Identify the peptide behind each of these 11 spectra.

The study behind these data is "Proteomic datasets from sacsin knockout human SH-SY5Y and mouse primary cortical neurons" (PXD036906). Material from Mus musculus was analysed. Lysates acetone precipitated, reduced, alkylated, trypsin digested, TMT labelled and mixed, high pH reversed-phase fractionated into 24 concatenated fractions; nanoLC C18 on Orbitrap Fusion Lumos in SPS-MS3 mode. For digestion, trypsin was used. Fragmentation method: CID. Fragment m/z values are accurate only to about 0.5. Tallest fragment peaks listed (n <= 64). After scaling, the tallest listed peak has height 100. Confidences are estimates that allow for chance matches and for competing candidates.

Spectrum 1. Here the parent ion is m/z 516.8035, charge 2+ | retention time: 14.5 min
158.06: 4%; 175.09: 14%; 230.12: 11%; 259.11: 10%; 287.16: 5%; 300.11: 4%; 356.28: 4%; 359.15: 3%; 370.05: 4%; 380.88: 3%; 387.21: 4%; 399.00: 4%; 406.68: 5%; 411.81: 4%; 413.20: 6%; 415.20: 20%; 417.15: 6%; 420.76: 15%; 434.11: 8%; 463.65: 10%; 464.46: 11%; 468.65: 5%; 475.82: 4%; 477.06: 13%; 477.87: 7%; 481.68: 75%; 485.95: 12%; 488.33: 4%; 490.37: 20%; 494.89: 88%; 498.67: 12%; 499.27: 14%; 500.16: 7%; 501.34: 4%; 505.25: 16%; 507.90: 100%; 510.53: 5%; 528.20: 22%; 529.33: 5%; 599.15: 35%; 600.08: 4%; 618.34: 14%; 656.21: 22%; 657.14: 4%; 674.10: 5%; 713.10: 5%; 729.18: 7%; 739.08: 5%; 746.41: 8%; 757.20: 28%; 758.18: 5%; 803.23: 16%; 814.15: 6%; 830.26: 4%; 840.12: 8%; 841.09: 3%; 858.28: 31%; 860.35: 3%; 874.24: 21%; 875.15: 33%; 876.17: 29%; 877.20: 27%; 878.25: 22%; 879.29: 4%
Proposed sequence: [TMT6plex]-GQIAGTTR
Posterior probability: 99%
Lower-ranked matches: nothing close
Explained intensity: 40%
Fragment ions:
175.09,y1
434.11,y4
505.25,y5
618.34,y6
746.41,y7
287.16,b1
415.20,b2
528.20,b3
599.15,b4
656.21,b5
757.20,b6
858.28,b7
158.06,y1-NH3
359.15,y3-H2O
417.15,y4-NH3
259.11,a1
387.21,a2
507.90,precursor-H2O(2+)
529.33,b3 isotope
657.14,b5 isotope
758.18,b6 isotope

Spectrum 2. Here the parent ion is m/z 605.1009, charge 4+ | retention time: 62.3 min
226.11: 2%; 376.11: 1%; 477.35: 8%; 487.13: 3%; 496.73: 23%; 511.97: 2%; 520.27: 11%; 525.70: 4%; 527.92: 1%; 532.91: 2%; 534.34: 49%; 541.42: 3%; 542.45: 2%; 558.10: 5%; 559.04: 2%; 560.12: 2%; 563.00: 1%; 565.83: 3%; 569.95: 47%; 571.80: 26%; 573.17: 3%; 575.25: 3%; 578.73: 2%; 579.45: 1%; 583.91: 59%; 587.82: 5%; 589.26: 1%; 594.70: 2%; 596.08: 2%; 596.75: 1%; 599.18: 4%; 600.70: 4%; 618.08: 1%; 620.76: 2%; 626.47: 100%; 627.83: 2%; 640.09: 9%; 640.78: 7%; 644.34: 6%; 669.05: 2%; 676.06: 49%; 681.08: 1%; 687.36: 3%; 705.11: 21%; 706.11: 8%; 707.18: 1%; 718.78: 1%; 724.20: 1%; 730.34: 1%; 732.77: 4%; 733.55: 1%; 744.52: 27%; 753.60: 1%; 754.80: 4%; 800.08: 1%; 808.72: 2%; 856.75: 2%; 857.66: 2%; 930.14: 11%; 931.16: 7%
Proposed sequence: [TMT6plex]-QEAFPQHVLGQPQPVRK[TMT6plex]
Posterior probability: 99%
Lower-ranked matches: nothing close
Explained intensity: 81%
Fragment ions:
477.35,y6(2+)
569.95,y8(2+)
626.47,y9(2+)
676.06,y10(2+)
744.52,y11(2+)
496.73,y11(3+)
856.75,y13(2+)
571.80,y13(3+)
487.13,b2
558.10,b3
705.11,b4
534.34,b7(2+)
583.91,b8(2+)
640.09,b9(2+)
732.77,b11(2+)
930.14,b6 or y14(2+)
559.04,b3 isotope
706.11,b4 isotope

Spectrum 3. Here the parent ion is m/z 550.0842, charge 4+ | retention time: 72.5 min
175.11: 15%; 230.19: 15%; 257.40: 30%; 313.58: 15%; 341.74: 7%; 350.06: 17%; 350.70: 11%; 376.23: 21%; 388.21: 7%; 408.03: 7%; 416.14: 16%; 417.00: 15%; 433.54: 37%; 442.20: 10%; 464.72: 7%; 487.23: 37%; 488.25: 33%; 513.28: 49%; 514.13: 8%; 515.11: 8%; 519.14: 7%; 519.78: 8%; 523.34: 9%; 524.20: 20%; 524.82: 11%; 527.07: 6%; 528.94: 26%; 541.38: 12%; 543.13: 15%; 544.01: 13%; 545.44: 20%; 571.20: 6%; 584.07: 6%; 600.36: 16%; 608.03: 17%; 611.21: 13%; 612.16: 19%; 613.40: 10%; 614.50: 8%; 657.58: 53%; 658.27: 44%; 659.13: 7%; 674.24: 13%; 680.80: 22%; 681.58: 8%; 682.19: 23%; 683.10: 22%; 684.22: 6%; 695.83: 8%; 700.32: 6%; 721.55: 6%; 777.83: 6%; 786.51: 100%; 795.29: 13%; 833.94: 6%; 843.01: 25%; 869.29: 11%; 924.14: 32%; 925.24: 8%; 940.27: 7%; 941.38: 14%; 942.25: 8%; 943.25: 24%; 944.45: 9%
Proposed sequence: [TMT6plex]-VIETGK[TMT6plex]IDQEIHK[TMT6plex]
Posterior probability: 99%
Lower-ranked matches: nothing close
Explained intensity: 29%
Fragment ions:
376.23,y1
513.28,y2
257.40,y2(2+)
571.20,b3
600.36,b7(2+)
657.58,b8(2+)
786.51,b10(2+)
843.01,b11(2+)
442.20,b2 or y5(2+)
514.13,y2 isotope

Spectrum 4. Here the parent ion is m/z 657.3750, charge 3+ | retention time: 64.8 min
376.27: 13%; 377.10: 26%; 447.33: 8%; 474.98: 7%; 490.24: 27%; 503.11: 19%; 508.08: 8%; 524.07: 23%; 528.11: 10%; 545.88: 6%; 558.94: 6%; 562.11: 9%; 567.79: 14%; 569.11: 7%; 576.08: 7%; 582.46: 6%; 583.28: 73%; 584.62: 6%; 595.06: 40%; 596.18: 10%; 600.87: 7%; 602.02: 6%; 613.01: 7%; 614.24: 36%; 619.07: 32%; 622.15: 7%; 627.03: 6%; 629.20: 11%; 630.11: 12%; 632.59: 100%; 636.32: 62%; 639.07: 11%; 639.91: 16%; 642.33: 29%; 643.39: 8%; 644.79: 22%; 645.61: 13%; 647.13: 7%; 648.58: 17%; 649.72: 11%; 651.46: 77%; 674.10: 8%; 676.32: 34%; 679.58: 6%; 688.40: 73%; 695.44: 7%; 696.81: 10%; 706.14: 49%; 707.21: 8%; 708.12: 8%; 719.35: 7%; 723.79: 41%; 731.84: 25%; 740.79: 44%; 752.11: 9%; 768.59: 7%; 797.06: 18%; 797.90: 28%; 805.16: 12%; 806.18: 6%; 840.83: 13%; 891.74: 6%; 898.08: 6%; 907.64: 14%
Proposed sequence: [TMT6plex]-RFGVFLSEVSENK[TMT6plex]
Posterior probability: 99%
Lower-ranked matches: nothing close
Explained intensity: 44%
Fragment ions:
376.27,y1
490.24,y2
619.07,y3
706.14,y4
805.16,y5
567.79,y8(2+)
719.35,y11(2+)
583.28,b8(2+)
632.59,b9(2+)
676.32,b10(2+)
740.79,b11(2+)
797.90,b12(2+)
731.84,b11-H2O(2+)
562.11,a3
651.46,precursor-H2O(3+)
707.21,y4 isotope
806.18,y5 isotope

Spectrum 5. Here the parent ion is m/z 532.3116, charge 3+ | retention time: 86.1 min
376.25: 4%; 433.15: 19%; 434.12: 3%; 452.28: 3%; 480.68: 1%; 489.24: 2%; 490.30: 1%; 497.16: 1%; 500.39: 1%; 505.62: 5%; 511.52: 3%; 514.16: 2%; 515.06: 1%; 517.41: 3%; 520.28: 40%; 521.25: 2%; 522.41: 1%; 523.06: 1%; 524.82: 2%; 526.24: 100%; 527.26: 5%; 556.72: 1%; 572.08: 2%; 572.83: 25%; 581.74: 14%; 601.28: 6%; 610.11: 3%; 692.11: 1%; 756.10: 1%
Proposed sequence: [TMT6plex]-LGEQVFGTTGK[TMT6plex]
Posterior probability: 90%
Lower-ranked matches: nothing close
Explained intensity: 71%
Fragment ions:
376.25,y1
433.15,y2
452.28,b6(2+)
581.74,b9(2+)
517.41,y3-NH3
524.82,y8-H2O(2+)
572.83,b9-H2O(2+)
601.28,b10-H2O(2+)
526.24,precursor-H2O(3+)
434.12,y2 isotope

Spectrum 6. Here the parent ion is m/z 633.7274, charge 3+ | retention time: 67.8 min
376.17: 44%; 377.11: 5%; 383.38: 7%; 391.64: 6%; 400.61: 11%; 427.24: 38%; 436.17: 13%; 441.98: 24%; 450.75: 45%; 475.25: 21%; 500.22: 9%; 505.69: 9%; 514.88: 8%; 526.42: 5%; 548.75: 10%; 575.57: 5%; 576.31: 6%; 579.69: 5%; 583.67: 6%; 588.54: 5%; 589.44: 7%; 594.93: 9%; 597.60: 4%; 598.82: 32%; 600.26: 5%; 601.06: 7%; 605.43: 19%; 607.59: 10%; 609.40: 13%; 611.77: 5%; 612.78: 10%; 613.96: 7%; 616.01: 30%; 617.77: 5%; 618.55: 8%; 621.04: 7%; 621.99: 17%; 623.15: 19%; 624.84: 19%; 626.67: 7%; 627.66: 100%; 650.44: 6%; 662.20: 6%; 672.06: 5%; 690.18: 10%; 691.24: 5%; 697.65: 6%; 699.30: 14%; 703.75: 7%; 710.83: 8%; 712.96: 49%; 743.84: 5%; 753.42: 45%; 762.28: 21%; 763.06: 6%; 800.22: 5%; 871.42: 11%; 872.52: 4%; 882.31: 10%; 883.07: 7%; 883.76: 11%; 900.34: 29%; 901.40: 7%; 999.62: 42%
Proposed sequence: [TMT6plex]-SGLIVTAQPLNTVK[TMT6plex]
Posterior probability: 99%
Lower-ranked matches: nothing close
Explained intensity: 59%
Fragment ions:
376.17,y1
475.25,y2
576.31,y3
900.34,y6
450.75,y6(2+)
514.88,y7(2+)
650.44,y10(2+)
600.26,b4
699.30,b5
871.42,b7
436.17,b7(2+)
999.62,b8
500.22,b8(2+)
548.75,b9(2+)
605.43,b10(2+)
712.96,b12(2+)
762.28,b13(2+)
505.69,y7-H2O(2+)
427.24,b7-H2O(2+)
753.42,b13-H2O(2+)
627.66,precursor-H2O(3+)
377.11,y1 isotope
872.52,b7 isotope
901.40,y6 isotope

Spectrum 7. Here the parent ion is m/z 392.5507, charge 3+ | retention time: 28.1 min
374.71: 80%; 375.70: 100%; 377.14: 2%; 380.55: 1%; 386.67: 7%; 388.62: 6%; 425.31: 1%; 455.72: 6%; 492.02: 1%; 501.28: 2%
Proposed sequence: [TMT6plex]-DFTGTIHR
Posterior probability: 90%
Lower-ranked matches: nothing close
Explained intensity: 3%
Fragment ions:
386.67,precursor-H2O(3+)

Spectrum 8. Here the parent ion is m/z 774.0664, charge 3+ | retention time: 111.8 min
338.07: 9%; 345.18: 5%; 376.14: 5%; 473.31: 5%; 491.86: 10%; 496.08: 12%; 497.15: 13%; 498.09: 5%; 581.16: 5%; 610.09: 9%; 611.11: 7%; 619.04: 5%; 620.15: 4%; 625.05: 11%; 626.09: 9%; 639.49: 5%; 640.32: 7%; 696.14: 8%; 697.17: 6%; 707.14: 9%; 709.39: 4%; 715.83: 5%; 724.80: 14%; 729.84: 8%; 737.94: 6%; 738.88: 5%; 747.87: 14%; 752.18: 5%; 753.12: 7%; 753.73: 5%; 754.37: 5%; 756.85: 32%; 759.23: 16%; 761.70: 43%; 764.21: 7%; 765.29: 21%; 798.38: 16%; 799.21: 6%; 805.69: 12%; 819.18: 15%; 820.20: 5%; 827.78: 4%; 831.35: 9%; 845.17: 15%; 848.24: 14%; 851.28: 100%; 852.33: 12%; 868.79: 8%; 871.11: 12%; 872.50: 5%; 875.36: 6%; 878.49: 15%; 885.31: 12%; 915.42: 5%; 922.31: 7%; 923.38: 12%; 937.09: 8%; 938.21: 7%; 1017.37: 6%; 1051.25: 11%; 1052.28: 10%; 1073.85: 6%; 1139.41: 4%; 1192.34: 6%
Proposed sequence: [TMT6plex]-NMDLLESFVSTFSFQGLR
Posterior probability: 90%
Lower-ranked matches: nothing close
Explained intensity: 24%
Fragment ions:
345.18,y3
473.31,y4
707.14,y6
753.12,y13(2+)
923.38,y16(2+)
851.28,b13(2+)
724.80,b11-H2O(2+)
798.38,b5-H2O or b12-H2O(2+)

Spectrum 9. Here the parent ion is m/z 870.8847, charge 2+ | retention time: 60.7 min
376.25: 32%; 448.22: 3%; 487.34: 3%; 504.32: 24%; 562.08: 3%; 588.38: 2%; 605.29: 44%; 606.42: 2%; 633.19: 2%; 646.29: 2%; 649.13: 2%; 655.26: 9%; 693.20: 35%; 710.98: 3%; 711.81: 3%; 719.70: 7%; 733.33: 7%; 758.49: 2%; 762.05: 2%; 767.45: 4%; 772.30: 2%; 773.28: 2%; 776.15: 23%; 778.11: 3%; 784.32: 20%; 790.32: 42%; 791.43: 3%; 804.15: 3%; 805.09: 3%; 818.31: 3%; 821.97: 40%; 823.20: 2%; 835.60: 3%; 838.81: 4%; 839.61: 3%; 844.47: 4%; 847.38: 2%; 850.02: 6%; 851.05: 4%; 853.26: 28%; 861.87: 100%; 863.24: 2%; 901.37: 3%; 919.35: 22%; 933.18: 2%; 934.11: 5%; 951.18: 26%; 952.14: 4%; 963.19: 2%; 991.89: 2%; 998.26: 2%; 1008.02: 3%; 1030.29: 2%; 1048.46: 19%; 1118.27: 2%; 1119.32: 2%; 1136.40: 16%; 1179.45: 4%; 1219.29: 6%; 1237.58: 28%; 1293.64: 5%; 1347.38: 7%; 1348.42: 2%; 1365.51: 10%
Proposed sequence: [Acetyl]-M[Oxidation]EENMEEGQTQK[TMT6plex]
Posterior probability: 95%
Lower-ranked matches: nothing close
Explained intensity: 79%
Fragment ions:
376.25,y1
504.32,y2
605.29,y3
733.33,y4
790.32,y5
919.35,y6
1048.46,y7
1179.45,y8
1293.64,y9
776.15,y11(2+)
448.22,b3
562.08,b4
693.20,b5
821.97,b6
951.18,b7
1136.40,b9
1237.58,b10
1365.51,b11
487.34,y2-NH3
588.38,y3-NH3
772.30,y5-H2O
901.37,y6-H2O
804.15,b6-H2O
934.11,b7-NH3
1118.27,b9-H2O
1119.32,b9-NH3
1219.29,b10-H2O
1347.38,b11-H2O
861.87,precursor-H2O(2+)
606.42,y3 isotope
791.43,y5 isotope
952.14,b7 isotope

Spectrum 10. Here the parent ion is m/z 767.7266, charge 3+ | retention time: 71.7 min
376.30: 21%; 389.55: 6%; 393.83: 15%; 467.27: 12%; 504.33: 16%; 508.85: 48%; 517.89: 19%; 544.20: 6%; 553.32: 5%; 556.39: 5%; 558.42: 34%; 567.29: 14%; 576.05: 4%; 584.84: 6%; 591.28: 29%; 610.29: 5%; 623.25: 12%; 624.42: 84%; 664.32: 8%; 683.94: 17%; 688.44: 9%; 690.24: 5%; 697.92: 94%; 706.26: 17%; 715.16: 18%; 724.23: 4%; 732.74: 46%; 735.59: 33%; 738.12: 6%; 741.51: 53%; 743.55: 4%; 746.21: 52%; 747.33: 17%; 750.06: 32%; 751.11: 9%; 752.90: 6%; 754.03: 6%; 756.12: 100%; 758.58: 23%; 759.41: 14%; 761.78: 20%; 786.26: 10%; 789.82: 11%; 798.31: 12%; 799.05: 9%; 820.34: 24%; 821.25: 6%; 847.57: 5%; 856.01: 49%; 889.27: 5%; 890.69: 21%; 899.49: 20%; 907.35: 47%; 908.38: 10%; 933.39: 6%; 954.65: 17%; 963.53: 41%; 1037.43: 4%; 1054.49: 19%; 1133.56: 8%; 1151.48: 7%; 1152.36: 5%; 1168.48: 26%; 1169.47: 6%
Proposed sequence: [TMT6plex]-QQHYFTVNFSNDSQK[TMT6plex]
Posterior probability: 99%
Lower-ranked matches: nothing close
Explained intensity: 59%
Fragment ions:
376.30,y1
504.33,y2
591.28,y3
706.26,y4
820.34,y5
907.35,y6
1054.49,y7
1168.48,y8
584.84,y8(2+)
758.58,y11(2+)
623.25,b3
786.26,b4
393.83,b4(2+)
933.39,b5
467.27,b5(2+)
517.89,b6(2+)
1133.56,b7
567.29,b7(2+)
624.42,b8(2+)
697.92,b9(2+)
741.51,b10(2+)
798.31,b11(2+)
856.01,b12(2+)
963.53,b14(2+)
1037.43,y7-NH3
1151.48,y8-NH3
558.42,b7-H2O(2+)
789.82,b11-NH3(2+) or b11-H2O(2+)
899.49,b13(2+) or y13-H2O(2+)
761.78,precursor-H2O(3+)
821.25,y5 isotope
1152.36,y8-NH3 isotope
1169.47,y8 isotope

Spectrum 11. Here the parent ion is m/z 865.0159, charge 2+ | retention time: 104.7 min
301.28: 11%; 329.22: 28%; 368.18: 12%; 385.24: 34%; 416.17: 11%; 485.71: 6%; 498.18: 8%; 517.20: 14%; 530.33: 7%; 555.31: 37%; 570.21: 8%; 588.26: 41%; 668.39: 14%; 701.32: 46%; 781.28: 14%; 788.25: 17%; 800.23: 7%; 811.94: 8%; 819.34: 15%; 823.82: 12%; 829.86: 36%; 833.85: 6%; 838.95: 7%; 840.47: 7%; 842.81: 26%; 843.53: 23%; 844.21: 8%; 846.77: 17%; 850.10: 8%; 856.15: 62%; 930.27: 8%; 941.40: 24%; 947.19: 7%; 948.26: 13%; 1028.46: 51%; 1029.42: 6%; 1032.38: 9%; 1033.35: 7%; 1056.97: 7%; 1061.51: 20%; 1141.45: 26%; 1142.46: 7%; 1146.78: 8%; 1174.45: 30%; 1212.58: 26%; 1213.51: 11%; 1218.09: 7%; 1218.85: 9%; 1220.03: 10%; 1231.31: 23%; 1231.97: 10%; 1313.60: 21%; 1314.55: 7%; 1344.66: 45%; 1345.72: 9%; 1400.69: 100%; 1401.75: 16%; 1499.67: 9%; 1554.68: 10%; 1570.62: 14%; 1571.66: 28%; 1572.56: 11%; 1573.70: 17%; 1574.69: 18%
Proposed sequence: [TMT6plex]-VSTALSC[Carbamidomethyl]LLGLPLR
Posterior probability: 99%
Lower-ranked matches: nothing close
Explained intensity: 66%
Fragment ions:
385.24,y3
498.18,y4
555.31,y5
668.39,y6
781.28,y7
941.40,y8
1028.46,y9
1141.45,y10
1212.58,y11
1313.60,y12
1400.69,y13
329.22,b1
416.17,b2
517.20,b3
588.26,b4
701.32,b5
788.25,b6
948.26,b7
1061.51,b8
1174.45,b9
1344.66,b11
1554.68,b13
368.18,y3-NH3
570.21,b4-H2O
930.27,b7-H2O
856.15,precursor-H2O(2+)
1029.42,y9 isotope
1142.46,y10 isotope
1213.51,y11 isotope
1314.55,y12 isotope
1345.72,b11 isotope
1401.75,y13 isotope